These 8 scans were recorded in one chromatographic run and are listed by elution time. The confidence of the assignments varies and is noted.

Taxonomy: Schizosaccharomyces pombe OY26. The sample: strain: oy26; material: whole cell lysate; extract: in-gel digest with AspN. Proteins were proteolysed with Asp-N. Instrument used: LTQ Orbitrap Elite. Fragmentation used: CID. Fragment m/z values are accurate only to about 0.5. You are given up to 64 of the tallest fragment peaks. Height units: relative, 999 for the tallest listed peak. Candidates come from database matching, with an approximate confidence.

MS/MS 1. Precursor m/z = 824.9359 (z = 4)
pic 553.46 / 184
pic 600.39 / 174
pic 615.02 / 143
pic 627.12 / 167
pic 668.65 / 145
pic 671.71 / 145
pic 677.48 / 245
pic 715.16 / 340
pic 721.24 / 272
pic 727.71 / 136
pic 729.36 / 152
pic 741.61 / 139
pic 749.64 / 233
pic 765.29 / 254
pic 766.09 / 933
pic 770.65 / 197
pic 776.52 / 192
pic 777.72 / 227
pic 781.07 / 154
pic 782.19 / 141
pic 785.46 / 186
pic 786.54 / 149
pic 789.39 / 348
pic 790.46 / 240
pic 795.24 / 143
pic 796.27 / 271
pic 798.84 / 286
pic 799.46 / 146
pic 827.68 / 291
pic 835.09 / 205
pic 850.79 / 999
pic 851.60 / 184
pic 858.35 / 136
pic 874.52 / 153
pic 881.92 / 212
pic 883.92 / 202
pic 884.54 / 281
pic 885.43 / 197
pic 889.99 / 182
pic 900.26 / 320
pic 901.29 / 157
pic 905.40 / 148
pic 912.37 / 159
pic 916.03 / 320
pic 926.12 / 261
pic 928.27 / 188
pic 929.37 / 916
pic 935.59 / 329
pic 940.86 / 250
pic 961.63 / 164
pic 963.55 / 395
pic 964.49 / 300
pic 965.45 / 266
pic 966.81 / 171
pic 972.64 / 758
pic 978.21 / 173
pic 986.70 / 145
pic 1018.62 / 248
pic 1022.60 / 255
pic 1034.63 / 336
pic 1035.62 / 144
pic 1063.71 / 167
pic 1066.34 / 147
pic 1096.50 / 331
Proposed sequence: DKEGRKYIDFTSGVAVTSLGHAHPEVARLAA picked at isotope +1
Confidence in the match: very strong
Mods: none
Organism: Schizosaccharomyces pombe
Annotated peaks: 553.46: b9^2, 600.39: y6, 677.48: b11^2, 715.16: y14^2, 729.36: y7, 850.79: y17^2, 883.92: b16^2, 900.26: y18^2, 963.55: y9, 964.49: y9+i, 978.21: b18^2, 1022.60: y21^2, 1034.63: y10 or b19^2, 1096.50: y22^2

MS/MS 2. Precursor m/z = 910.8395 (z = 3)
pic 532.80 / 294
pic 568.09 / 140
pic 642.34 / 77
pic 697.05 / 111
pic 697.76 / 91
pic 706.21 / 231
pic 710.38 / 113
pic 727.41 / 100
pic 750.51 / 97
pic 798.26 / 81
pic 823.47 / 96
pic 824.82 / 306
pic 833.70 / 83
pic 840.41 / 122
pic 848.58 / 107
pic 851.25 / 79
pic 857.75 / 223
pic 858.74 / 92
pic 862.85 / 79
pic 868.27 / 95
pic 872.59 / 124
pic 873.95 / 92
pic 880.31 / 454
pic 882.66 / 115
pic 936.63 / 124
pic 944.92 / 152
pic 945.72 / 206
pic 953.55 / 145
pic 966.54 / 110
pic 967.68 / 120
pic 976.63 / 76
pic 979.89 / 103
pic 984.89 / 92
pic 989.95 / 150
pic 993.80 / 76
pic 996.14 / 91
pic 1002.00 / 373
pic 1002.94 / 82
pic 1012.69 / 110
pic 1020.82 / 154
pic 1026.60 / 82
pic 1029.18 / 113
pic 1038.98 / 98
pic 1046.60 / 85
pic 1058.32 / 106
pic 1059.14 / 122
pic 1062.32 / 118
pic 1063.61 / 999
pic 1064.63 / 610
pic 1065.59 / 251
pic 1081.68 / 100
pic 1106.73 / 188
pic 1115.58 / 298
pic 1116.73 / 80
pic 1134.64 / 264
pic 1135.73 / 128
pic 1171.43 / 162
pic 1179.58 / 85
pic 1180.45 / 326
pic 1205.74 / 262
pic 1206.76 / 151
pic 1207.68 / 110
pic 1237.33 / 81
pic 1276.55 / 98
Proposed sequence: DAALENLIIQKNSLAAPSESLKQFK picked at isotope +2
Confidence in the match: strong
Close rivals: DAALENLIIQKN[Deamidated]SLAAPSESLKQFK picked at isotope +1, very weak
Mods: none
Organism: Schizosaccharomyces pombe
Annotated peaks (best match): 706.21: b13^2 or y19^3, 710.38: b7-17, 727.41: b7, 750.51: y6, 798.26: b15^2, 823.47: b8-17, 824.82: y15^2 or y22^3, 833.70: b16^2, 840.41: b8, 953.55: b9, 966.54: y8, 1002.00: y18^2, 1046.60: y9-17, 1058.32: y19^2, 1063.61: y9, 1064.63: y9+i, 1081.68: b10, 1134.64: y10, 1135.73: y10+i, 1179.58: y21^2, 1205.74: y11, 1206.76: y11+i

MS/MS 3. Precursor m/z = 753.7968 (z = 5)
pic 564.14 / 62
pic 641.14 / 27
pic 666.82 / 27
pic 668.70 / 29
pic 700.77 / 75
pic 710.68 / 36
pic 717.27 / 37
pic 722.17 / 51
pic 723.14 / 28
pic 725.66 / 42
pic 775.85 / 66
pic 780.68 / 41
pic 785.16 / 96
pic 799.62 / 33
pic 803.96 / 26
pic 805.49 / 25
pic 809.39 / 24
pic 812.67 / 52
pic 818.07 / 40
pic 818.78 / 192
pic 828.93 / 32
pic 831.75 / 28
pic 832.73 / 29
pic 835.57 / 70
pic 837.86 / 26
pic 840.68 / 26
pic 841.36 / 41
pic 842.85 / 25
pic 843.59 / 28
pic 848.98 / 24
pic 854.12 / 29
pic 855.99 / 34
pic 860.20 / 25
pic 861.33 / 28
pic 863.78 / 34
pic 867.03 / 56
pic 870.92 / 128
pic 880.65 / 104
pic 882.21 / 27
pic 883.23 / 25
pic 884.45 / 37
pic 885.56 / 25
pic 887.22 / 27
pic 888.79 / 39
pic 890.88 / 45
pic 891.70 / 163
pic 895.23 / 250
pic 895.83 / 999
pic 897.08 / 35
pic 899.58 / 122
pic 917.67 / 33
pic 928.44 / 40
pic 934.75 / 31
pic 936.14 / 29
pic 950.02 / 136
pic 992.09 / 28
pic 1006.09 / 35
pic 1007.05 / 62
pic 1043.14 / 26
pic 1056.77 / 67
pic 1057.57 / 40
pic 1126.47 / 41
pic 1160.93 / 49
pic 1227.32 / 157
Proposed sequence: DGAKYHYYQPGWTLTGAGLSSVAKTRRELASLVPA picked at isotope +1
Confidence in the match: strong
Mods: none
Organism: Schizosaccharomyces pombe
Annotated peaks: 785.16: b22^3, 880.65: y26^3, 891.70: b15^2, 899.58: y17^2, 1126.47: b9

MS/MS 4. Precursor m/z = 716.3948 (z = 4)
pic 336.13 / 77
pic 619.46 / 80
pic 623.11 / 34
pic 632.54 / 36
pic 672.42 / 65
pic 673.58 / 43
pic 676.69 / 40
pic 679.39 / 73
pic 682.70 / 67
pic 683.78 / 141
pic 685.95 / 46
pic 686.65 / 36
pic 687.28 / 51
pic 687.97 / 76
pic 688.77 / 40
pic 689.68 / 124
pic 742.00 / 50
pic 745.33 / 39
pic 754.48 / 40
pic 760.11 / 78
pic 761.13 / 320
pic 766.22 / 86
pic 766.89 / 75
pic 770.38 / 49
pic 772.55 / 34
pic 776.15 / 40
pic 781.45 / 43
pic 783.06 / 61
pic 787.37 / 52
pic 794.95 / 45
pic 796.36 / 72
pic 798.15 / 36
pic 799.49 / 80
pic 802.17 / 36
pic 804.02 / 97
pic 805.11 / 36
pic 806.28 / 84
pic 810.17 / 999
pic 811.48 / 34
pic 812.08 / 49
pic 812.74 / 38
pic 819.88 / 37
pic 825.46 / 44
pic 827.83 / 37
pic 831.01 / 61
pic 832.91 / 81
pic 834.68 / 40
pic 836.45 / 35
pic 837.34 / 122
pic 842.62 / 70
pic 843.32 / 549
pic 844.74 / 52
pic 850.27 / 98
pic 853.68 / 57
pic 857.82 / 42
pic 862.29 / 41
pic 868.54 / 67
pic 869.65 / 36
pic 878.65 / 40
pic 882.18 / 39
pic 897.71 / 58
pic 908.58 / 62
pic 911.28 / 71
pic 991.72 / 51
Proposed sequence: DGYVFITGRIKELVNRGGEKISPAEI picked at isotope +1
Confidence in the match: strong
Mods: none
Organism: Schizosaccharomyces pombe
Annotated peaks: 336.13: b3, 683.78: y19-18^3 or y19-17^3, 689.68: y19^3, 761.13: y21^3, 804.02: y22-18^3, 806.28: y15^2 or b22-17^3, 810.17: y22^3

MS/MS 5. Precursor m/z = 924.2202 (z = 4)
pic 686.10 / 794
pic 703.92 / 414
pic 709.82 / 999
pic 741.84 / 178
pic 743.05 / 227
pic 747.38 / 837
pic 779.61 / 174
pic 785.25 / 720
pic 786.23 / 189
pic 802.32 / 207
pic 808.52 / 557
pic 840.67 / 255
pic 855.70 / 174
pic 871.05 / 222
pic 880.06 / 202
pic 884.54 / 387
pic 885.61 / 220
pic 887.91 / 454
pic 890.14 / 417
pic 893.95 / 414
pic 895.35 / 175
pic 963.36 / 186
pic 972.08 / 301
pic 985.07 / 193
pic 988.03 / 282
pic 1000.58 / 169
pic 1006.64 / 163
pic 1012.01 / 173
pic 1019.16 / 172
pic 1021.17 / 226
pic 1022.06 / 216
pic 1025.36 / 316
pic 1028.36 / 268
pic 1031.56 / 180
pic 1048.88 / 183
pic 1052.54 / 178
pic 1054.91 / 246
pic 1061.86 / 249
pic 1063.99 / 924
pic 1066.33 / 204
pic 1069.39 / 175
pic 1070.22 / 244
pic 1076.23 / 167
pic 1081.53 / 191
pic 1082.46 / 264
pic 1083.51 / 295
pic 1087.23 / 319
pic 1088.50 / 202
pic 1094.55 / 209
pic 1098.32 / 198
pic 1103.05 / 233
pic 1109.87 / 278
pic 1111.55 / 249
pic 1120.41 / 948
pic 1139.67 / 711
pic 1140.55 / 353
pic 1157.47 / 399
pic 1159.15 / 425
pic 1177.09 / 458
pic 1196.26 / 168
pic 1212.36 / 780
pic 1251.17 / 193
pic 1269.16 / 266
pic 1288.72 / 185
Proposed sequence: DISKTATLAWSPRGVNDNQALLALGGYTGTEGSKNS picked at isotope +1
Confidence in the match: moderate
Close rivals: DISKTATLAWSPRGVN[Deamidated]DNQALLALGGYTGTEGSKNS, very weak; DISKTATLAWSPRGVNDN[Deamidated]QALLALGGYTGTEGSKNS, very weak
Organism: Schizosaccharomyces pombe
Annotated peaks (best match): 743.05: b14^2, 747.38: b21^3, 1028.36: b19^2, 1063.99: b20^2, 1082.46: y11-18, 1120.41: b21^2, 1157.47: y12, 1177.09: b22^2, 1212.36: b23^2

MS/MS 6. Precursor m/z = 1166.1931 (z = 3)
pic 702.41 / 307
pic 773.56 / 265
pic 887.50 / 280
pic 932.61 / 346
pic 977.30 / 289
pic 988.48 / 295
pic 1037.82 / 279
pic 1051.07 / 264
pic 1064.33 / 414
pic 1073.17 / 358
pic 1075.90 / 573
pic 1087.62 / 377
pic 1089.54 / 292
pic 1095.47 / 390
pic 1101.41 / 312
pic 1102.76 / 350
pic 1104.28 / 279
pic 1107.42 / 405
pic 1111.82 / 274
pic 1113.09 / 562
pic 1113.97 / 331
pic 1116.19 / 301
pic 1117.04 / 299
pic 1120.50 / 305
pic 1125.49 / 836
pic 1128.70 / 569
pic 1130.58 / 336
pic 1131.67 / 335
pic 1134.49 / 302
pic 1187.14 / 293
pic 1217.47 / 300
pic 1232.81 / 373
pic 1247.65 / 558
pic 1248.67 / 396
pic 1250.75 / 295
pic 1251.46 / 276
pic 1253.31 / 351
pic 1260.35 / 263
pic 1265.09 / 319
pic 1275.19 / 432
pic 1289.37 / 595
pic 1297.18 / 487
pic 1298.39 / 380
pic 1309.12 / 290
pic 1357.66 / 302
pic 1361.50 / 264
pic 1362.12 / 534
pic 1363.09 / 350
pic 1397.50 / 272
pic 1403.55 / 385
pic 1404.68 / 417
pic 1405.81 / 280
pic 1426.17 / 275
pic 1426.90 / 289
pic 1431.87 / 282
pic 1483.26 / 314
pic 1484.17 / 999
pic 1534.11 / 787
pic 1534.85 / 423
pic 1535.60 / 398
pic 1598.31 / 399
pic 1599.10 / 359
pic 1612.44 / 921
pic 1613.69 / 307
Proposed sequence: DSVETNEEEN[Deamidated]DEELEKAMGVNSAIAMEKEIAA
Confidence in the match: moderate
Annotated peaks: 702.41: y20^3 or y14^2, 988.48: y19^2, 1075.90: b19^2, 1113.09: b30^3, 1125.49: b20^2, 1217.47: b22-17^2 or b22-18^2, 1232.81: y23^2, 1247.65: y12, 1248.67: y12+i, 1297.18: y24^2, 1309.12: b24-18^2, 1362.12: y25^2, 1403.55: y14, 1404.68: y14+i, 1426.17: y26^2, 1483.26: y27^2, 1534.11: y28^2, 1534.85: y15, 1598.31: y29^2, 1612.44: b29^2

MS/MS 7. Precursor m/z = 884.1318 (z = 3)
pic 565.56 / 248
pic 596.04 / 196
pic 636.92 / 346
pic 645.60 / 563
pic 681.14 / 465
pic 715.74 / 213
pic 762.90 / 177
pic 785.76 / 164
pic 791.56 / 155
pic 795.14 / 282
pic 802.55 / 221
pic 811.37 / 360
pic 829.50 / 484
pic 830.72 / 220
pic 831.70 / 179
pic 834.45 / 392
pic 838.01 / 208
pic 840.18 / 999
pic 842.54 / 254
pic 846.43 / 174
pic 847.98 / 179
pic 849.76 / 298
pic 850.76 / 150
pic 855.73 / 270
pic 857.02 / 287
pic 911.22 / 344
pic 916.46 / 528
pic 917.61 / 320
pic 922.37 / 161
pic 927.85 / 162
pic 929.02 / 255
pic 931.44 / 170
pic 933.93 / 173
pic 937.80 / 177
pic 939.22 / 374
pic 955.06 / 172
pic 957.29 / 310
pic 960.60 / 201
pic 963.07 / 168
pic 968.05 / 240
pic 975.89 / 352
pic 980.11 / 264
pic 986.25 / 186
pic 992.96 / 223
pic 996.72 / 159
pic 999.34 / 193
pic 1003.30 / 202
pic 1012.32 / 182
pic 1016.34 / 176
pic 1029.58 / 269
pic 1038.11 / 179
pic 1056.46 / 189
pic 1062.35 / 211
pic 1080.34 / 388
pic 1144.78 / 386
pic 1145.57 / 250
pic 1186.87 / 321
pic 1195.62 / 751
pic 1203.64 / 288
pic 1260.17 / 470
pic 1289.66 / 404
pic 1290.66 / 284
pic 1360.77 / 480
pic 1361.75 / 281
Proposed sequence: MRLN[Deamidated]AEFLSQVPSFISPLKETEL
Confidence in the match: weak
Close rivals: MRLNAEFLSQ[Deamidated]VPSFISPLKETEL, very weak; MR[Deamidated]LNAEFLSQVPSFISPLKETEL, very weak
Organism: Schizosaccharomyces pombe
Annotated peaks (best match): 681.14: y12^2, 802.55: b14-18^2, 811.37: b14^2, 829.50: y7, 838.01: y15^2, 846.43: b7-17, 916.46: y8, 917.61: y8+i, 968.05: y17^2, 1029.58: y9, 1195.62: b21^2, 1260.17: y22^2 or b22^2, 1360.77: y12, 1361.75: y12+i

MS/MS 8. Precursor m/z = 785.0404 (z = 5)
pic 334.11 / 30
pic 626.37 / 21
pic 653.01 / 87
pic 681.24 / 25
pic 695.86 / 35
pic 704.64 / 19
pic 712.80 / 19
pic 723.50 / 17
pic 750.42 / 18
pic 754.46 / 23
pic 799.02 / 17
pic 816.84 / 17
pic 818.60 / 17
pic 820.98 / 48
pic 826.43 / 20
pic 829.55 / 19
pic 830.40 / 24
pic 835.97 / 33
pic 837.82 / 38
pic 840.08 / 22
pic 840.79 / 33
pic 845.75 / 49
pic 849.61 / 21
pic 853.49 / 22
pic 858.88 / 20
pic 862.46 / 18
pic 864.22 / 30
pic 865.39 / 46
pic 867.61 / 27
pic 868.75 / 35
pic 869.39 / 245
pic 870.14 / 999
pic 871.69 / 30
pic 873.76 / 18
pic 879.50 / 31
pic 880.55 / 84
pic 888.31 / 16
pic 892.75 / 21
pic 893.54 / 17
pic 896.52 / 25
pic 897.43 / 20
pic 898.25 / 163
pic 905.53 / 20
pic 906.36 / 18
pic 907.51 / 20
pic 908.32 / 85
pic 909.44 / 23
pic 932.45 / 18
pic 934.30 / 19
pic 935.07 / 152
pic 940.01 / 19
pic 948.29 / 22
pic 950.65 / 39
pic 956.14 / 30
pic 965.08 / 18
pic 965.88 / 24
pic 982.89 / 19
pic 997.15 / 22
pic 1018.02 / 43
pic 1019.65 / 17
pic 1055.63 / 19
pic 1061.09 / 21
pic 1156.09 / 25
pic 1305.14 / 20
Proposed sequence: DAFLPVVKSDKIPSLPALERSLVIYISERKFGQGF picked at isotope +1
Confidence in the match: moderate
Annotated peaks: 853.49: b8-17, 870.14: y23^3